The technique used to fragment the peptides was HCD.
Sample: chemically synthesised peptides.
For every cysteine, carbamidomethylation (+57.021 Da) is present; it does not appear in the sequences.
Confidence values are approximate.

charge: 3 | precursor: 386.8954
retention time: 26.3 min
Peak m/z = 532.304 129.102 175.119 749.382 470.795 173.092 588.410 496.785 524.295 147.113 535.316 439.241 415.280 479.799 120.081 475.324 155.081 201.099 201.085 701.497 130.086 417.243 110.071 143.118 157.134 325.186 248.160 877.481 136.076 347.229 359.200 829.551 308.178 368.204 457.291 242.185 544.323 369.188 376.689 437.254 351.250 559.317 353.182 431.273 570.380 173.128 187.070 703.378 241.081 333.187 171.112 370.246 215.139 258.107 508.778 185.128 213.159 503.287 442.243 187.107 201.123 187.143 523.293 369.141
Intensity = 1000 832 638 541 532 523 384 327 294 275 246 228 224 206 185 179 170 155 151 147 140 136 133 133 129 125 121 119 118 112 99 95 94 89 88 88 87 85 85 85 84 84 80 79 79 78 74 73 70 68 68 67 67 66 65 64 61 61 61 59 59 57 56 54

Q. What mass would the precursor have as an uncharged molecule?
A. 1157.664 Da = 3 × (m/z − 1.00728).

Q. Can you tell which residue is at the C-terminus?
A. The residue is lysine (K).

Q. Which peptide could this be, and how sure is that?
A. AEEGAILKVTK
Confidence in the match: 0.99
Alternatives: none close

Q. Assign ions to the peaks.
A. 129.102 (y1-H2O), 130.086 (y1-NH3), 147.113 (y1), 173.092 (a2), 201.085 (b2), 248.160 (y2), 258.107 (internal EGA), 347.229 (y3), 351.250 (y6^2+), 369.141 (b4-H2O), 415.280 (y8^2+), 470.795 (y9-H2O^2+), 475.324 (y4), 479.799 (y9^2+), 535.316 (y10-H2O^2+), 544.323 (y10^2+), 588.410 (y5), 701.497 (y6), 829.551 (y8)

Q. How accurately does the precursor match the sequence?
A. theoretical_mz=386.8958; error=-1.0 ppm.

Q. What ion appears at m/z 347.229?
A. Assignment for m/z 347.229: y3, i.e. the last 3 residues (VTK), charge 1+.

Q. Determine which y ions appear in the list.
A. y1, y2, y3, y4, y5, y6, y8, y9 and y10.

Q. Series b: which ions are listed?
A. b2.